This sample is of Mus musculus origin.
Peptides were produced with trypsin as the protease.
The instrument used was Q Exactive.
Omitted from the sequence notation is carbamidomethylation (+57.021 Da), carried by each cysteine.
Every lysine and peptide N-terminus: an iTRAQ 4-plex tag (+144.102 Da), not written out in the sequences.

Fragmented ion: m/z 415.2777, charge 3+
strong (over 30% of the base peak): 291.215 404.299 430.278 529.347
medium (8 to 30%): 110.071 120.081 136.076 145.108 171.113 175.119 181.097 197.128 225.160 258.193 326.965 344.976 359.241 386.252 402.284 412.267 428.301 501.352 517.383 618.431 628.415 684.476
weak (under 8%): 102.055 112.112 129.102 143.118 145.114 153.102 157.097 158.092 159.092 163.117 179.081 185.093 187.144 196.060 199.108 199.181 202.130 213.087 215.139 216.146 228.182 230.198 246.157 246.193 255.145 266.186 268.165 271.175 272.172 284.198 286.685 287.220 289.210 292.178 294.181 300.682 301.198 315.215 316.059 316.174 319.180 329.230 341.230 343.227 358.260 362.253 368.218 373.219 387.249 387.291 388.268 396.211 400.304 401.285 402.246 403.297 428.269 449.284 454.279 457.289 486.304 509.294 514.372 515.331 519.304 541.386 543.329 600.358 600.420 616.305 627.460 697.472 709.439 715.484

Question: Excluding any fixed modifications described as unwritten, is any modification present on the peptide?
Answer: No, none.

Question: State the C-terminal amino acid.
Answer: Lysine, i.e. K.

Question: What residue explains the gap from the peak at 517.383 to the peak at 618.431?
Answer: Measured gap 101.048 versus residue mass 101.048: a match to threonine (T).

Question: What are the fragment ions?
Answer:
  143.12 int. AV-CO
  145.11 cleaved tag
  171.11 int. AV
  181.10 int. PT-H2O
  187.14 int. TL-CO
  197.13 int. VP
  199.11 int. PT
  215.14 int. TL
  230.20 a1
  258.19 b1
  268.17 int. AVP
  291.22 y1
  341.23 b2-H2O
  359.24 b2
  402.28 a3
  404.30 y2
  412.27 b3-H2O
  430.28 b3
  501.35 a4
  517.38 y3
  529.35 b4
  600.42 y4-H2O
  618.43 y4
  697.47 y5-H2O
  709.44 b6-H2O
  715.48 y5

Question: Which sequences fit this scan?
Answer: ITAVPTLLK [confident]

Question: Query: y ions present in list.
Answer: y1, y2, y3, y4 and y5.

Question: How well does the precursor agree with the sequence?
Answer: Calculated m/z 415.2791 implies an error of -3.4 ppm.

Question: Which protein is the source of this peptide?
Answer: Thioredoxin domain-containing protein 17 (Txndc17, Q9CQM5), residues 90 to 98.

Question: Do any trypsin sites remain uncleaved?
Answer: No.